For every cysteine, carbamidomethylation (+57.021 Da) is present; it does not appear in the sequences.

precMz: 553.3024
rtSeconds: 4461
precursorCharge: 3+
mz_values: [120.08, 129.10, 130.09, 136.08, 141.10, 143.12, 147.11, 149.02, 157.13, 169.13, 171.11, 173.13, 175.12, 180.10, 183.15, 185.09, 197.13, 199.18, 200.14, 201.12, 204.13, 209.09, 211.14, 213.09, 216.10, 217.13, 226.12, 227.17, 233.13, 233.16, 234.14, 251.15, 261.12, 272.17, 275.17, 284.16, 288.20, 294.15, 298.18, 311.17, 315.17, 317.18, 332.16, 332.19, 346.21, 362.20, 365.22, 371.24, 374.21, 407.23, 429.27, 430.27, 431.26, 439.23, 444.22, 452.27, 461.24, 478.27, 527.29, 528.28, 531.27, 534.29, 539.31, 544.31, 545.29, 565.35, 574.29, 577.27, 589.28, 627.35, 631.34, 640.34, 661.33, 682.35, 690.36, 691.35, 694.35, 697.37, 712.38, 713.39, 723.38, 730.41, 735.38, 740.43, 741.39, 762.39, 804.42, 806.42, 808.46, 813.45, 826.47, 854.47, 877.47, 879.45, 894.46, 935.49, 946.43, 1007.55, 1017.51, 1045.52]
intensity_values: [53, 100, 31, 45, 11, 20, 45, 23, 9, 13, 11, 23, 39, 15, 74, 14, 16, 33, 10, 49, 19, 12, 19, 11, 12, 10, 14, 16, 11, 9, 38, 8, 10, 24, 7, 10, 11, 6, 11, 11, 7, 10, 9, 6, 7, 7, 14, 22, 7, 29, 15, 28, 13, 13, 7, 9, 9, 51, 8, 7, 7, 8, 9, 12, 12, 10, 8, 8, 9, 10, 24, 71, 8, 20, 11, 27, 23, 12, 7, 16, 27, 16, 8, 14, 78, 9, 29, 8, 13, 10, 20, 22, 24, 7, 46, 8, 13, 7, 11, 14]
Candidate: RPISADTIIM(ox)NPVSK
Conf.: firm
PTMs: oxidation on M10; Chemical formula: C71H124N20O23S; Theoretical neutral mass: 1656.8869 Da; Matched intensity: 33%; Bonds covered: 8 of 14; Protein match: Clathrin heavy chain (A0A3Q0KQD5); Location: 65-79; Precursor neutral mass: 1656.885 Da
Peak annotations:
| m/z | ion |
|---|---|
| 129.10 | y1-18 |
| 741.39 | b7 |
| 640.34 | b6 |
| 147.11 | y1 |
| 175.12 | b3-18^2 |
| 234.14 | y2 |
| 130.09 | y1-17 |
| 804.42 | y7 |
| 430.27 | y4 |
| 691.35 | y6 |
| 723.38 | b7-18 |
| 854.47 | b8 |
| 826.47 | a8 |
| 713.39 | a7 |
| 740.43 | y7-64 |
| 544.31 | y5 |
| 298.18 | internal-PIS |
| 311.17 | internal-NPV |
| 374.21 | internal-IIM(ox) |

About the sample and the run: Source organism: Schistosoma mansoni. Recorded for this sample: material: male posterior third (back end); time: adult, 45 days after mouse infection; sex: male. Digestion protease: trypsin.